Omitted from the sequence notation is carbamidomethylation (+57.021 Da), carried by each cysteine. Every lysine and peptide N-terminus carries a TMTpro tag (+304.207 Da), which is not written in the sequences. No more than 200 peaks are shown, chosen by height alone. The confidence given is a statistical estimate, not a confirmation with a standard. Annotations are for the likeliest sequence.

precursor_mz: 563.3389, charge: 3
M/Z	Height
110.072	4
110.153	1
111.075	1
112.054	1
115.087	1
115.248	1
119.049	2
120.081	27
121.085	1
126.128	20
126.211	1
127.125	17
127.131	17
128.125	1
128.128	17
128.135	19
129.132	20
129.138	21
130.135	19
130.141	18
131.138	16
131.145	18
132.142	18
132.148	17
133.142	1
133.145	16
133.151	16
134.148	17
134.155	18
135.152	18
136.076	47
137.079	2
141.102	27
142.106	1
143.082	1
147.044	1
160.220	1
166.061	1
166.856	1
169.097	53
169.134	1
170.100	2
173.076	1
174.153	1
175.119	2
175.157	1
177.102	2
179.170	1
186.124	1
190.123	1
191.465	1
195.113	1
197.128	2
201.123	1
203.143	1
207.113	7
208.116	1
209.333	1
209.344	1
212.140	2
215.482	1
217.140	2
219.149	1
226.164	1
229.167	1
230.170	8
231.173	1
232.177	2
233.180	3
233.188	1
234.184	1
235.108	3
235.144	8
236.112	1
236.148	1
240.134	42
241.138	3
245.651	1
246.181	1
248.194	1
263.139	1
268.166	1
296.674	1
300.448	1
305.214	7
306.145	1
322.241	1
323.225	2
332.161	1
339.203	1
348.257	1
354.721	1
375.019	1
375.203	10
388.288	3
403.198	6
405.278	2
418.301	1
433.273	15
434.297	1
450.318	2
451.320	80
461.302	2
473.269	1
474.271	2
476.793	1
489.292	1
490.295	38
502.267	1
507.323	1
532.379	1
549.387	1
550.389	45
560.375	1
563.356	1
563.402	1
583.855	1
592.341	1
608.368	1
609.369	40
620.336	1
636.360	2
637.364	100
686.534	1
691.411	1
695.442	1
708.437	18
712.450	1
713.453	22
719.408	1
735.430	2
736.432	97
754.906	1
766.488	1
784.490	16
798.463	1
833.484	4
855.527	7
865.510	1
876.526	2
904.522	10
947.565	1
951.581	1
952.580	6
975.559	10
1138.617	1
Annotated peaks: y1 = 451.32, y1++ = 226.16, y2 = 550.39, y3 = 713.45, y4 = 784.49, y5 = 855.53, y6 = 952.58, y6++ = 476.79, b1 = 433.27, b2 = 490.30, b3 = 637.36, b4 = 736.43, b5 = 833.48, b6 = 904.52, b7 = 975.56, b8 = 1138.62, y1-NH3 = 434.30, y2-H2O = 532.38, y3-H2O = 695.44, b2-NH3 = 473.27, b3-NH3 = 620.34, b4-NH3 = 719.41, a1 = 405.28, a3 = 609.37, a4 = 708.44, a6 = 876.53, a7 = 947.57, internal AA-CO = 115.09, internal PA-CO = 141.10, internal AA = 143.08, internal PA = 169.10, internal VP-CO = 169.13, internal VP = 197.13, internal AY-CO = 207.11, internal AY = 235.11, internal YV-CO = 235.14, internal PAA = 240.13, internal YV = 263.14, internal VPA = 268.17, internal AAY = 306.15, internal VPAA = 339.20, internal PAAY = 403.20, internal PAAYV = 502.27, imm F = 120.08, imm Y = 136.08, whole tag = 305.21, reporter = 126.13, reporter = 127.13, reporter = 127.13, reporter = 128.13, reporter = 128.13, reporter = 128.14, reporter = 129.13, reporter = 129.14, reporter = 130.14, reporter = 130.14, reporter = 131.14, reporter = 131.15, reporter = 132.14, reporter = 132.15, reporter = 133.14, reporter = 133.15, reporter = 133.15, reporter = 134.15, reporter = 134.16, reporter = 135.15, imm F isotope = 121.09, imm Y isotope = 137.08, internal PA-CO isotope = 142.11, internal PA isotope = 170.10, internal AY-CO isotope = 208.12, internal AY isotope = 236.11, internal YV-CO isotope = 236.15, internal PAA isotope = 241.14
Rank 1: QGFVPAAYVK
P(correct): 99%
Mass error: -0.3 ppm
Intensity explained: 93%
From protein: Spectrin alpha chain, non-erythrocytic 1 (SPTAN1, Q13813)
Location: 1013-1022
Protein's organism: Homo sapiens
Order not fixed by the main ion series: none

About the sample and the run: Taxon: Homo sapiens. Proteolytic enzyme: trypsin. Recorded on Q Exactive HF-X. Fragment m/z values are singly charged equivalents where a charge could be assigned, and as recorded otherwise.